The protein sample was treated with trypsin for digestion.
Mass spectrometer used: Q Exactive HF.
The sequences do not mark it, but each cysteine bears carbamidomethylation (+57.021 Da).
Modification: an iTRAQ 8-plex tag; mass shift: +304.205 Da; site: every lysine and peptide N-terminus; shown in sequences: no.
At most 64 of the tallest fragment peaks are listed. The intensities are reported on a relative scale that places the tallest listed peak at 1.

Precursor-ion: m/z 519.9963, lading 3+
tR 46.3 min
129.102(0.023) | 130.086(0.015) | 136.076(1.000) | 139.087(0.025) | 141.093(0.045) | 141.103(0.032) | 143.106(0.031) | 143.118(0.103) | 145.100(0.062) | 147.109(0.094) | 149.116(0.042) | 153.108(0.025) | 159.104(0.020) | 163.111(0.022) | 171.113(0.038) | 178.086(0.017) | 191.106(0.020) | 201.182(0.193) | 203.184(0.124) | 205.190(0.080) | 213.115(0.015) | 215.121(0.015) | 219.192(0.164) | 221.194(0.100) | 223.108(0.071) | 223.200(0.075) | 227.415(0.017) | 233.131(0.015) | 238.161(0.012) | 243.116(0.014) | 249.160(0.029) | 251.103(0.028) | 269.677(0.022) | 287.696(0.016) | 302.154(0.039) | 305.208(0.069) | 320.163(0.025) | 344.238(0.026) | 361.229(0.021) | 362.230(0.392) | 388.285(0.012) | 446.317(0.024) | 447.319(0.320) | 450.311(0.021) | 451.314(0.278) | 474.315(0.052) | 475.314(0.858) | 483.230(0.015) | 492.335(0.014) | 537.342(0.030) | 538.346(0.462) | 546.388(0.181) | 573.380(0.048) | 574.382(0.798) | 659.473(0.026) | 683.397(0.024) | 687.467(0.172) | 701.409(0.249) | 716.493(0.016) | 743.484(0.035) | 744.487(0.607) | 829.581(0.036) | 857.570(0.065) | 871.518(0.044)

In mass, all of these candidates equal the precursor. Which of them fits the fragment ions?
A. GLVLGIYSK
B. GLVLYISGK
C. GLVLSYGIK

(A)

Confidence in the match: very high, 99%
Fragment annotation: 136.08 = immonium Y | 475.31 = b2 | 574.38 = b3 | 744.49 = b5 | 538.35 = y2 | 362.23 = b1 | 447.32 = a2 | 451.31 = y1 | 701.41 = y3 | 546.39 = a3 | 687.47 = b4 | 143.12 = int(LG-CO) | 223.11 = int(YS-CO) | 305.21 = whole tag | 857.57 = b6 | 871.52 = y5 | 171.11 = int(LG) | 829.58 = a6 | 251.10 = int(YS) | 659.47 = a4 | 683.40 = y3-H2O | 269.68 = y2++ | 716.49 = a5